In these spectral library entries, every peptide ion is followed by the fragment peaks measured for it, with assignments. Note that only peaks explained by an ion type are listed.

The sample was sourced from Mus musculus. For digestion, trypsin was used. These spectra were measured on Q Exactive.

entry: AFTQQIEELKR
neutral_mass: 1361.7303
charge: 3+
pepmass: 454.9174
msms:
  101.071: 1  # Imm-Q
  102.056: 1  # Imm-E
  120.081: 19  # Imm-F
  175.119: 7  # y1
  191.118: 16  # a2
  208.653: 1  # y3^2
  212.103: 2  # TQ-18 internal
  219.113: 4  # b2
  230.114: 8  # TQ internal
  249.125: 4  # FT internal
  257.125: 1  # QQ internal
  264.171: 2  # y4-18^2
  303.214: 4  # y2
  358.174: 2  # TQQ internal
  394.239: 3  # y6^2
  416.299: 10  # y3
  430.210: 2  # b4-18
  449.260: 7  # y7-18^2
  449.754: 18  # y7-17^2
  513.286: 35  # y8-18^2
  522.298: 2  # y8^2
  527.333: 3  # y4-18
  545.342: 29  # y4
  558.265: 4  # b5-18
  656.371: 12  # y5-18
  674.381: 82  # y5
  787.466: 92  # y6
  898.503: 38  # y7-17
  915.524: 100  # y7
Confidence: almost certain

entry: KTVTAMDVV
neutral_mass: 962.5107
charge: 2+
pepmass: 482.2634
msms:
  72.081: 29  # Imm-V
  84.081: 9  # Imm-K-17
  100.076: 4  # y1-18
  104.053: 3  # Imm-M
  118.086: 17  # y1
  217.155: 6  # y2
  311.206: 3  # b3-18
  329.219: 8  # b3
  412.255: 6  # b4-18
  419.158: 19  # TAMD internal
  430.264: 6  # b4
  501.302: 39  # b5
  632.340: 21  # b6
  747.367: 100  # b7
Confidence: almost certain